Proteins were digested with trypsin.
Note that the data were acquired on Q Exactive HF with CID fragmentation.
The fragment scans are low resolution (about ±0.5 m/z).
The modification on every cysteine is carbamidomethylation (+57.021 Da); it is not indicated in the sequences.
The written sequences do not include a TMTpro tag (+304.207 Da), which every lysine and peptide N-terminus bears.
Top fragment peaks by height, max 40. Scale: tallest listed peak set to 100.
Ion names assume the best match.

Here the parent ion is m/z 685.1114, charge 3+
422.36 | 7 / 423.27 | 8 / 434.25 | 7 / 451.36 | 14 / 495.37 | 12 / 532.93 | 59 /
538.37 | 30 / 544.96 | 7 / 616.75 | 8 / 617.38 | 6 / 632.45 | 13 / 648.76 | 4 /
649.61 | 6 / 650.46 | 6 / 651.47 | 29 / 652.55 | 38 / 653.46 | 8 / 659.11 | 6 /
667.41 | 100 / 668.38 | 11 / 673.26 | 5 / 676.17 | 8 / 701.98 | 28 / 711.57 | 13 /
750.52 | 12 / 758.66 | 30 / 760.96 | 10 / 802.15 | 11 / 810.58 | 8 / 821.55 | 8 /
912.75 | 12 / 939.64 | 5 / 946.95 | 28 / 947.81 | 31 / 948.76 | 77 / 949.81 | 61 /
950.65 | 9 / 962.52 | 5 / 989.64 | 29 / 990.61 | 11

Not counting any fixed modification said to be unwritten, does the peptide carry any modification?
None to report.

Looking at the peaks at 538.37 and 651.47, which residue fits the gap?
Observed 113.10, residue mass 113.08, matched to leucine or isoleucine (L/I).

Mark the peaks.
y_1 +K (451.36); y_2 +S (538.37); y_3 +L (651.47); y_4 +V (750.52); y_5 +A (821.55); y_7 +PA (989.64); y_7++ (495.37); y_8++ +K (711.57); y_9++ +V (760.96); y_10++ +V (810.58); b_1 +E (434.25); b_3 +VV (632.45); b_4++ +K (532.93); b_6++ +PA (617.38); b_7++ +A (652.55); b_8++ +V (701.98); b_9++ +L (758.66); b_10++ +S (802.15); y_7 iso1 (990.61)

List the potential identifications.
EVVKPAAVLSK
Est. probability: 99%

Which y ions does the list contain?
y1, y2, y3, y4, y5, y7, y8, y9 and y10.

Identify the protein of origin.
Selenocysteine insertion sequence-binding protein 2 (SECISBP2, Q96T21), residues 257 to 267.

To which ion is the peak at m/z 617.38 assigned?
At m/z 617.38: b_6++, corresponding to the first 6 residues (EVVKPA), charge 2+.